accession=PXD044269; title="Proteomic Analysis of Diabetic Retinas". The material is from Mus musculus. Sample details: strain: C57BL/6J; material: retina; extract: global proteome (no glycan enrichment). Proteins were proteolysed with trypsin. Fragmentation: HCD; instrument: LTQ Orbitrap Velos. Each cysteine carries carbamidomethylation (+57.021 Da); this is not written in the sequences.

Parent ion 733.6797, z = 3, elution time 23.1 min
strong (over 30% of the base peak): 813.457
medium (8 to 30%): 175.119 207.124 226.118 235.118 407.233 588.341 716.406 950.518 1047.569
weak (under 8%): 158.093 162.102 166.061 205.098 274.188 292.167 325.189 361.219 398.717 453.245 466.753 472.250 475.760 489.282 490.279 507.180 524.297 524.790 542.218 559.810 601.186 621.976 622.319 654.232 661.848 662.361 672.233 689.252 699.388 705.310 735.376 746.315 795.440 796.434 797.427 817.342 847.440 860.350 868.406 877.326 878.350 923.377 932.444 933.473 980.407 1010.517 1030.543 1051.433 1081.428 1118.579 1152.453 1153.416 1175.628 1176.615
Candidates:
1. GDYKD(-h2o)NSDFGAPHPQVQSVR 0.35
2. GDYKDNSD(-h2o)FGAPHPQVQSVR 0.35
3. GDYKDNS(-h2o)DFGAPHPQVQSVR 0.15
Too few site-determining ions to place the modification firmly.
Protein match: Beta-crystallin B2 (Crybb2, P62696)
Position in protein: 169-188
Species: Mus musculus
Observed mass: 2198.017 Da
Assigned peaks (top candidate): y1-NH3 = 158.093, y1 = 175.119, FG internal = 205.098, PH-CO internal = 207.124, KD(-h2o) internal = 226.118, PH internal = 235.118, y2 = 274.188, YK internal = 292.167, PQV internal = 325.189, y3 = 361.219, y7-NH3++ = 398.717, y7++ = 407.233, PQVQ internal = 453.245, y8-H2O++ = 466.753, y4-NH3 = 472.250, y8++ = 475.760, y4 = 489.282, y9++ = 524.297, y10++ = 559.810, y5 = 588.341, y17+++ = 621.976, y12++ = 661.848, y6-NH3 = 699.388, y6 = 716.406, y7-H2O = 795.440, y7-NH3 = 796.434, y7 = 813.457, y16++ = 868.406, b8 = 877.326, y17++ = 932.444, y8-NH3 = 933.473, y8 = 950.518, y9-NH3 = 1030.543, y9 = 1047.569, b10 = 1081.428, b11 = 1152.453, y11 = 1175.628